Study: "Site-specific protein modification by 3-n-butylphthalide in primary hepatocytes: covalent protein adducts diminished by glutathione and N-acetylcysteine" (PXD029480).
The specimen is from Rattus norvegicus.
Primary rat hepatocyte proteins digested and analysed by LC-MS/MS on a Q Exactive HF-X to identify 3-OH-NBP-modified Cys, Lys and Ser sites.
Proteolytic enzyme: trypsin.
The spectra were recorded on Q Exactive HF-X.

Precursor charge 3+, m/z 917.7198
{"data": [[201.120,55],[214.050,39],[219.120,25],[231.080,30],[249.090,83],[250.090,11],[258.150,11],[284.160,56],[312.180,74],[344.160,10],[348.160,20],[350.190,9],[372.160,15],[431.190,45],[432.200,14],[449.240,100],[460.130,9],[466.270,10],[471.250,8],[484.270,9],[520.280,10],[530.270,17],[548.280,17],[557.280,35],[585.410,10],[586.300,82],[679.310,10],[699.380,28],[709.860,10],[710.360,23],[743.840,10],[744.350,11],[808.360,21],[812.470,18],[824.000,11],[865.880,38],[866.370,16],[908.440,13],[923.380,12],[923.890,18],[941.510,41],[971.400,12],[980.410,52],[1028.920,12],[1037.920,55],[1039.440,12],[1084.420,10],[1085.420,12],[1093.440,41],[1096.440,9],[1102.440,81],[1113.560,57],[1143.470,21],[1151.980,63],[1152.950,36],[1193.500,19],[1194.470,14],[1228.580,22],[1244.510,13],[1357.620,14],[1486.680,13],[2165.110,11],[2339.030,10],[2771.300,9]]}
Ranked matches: {"SLTM[Oxidation]VEDNDDEEEDGDELLHHHR": "99%"}
PTMs: oxidation on M4 | Calculated monoisotopic mass: 2750.1362 Da | Mass error: +0.5 ppm
Labelled peaks: 312.180: y2, 449.240: y3, 586.300: y4, 699.380: y5, 350.190: y5^2, 812.470: y6, 941.510: y7, 471.250: y7^2, 1113.560: y9, 557.280: y9^2, 1228.580: y10, 1357.620: y11, 679.310: y11^2, 1486.680: y12, 743.840: y12^2, 808.360: y13^2, 865.880: y14^2, 923.380: y15^2, 980.410: y16^2, 1037.920: y17^2, 1102.440: y18^2, 201.120: b2, 548.280: b5, 1151.980: b20^2, 971.400: y16-18^2, 1028.920: y17-18^2, 1093.440: y18-18^2, 284.160: b3-18, 431.190: b4-18, 530.270: b5-18, 1143.470: b20-17^2, 520.280: a5, 231.080: TM[Oxidation]-18 internal, 249.090: TM[Oxidation] internal, 348.160: TM[Oxidation]V internal, 460.130: DNDD internal, 923.890: y15^2 13C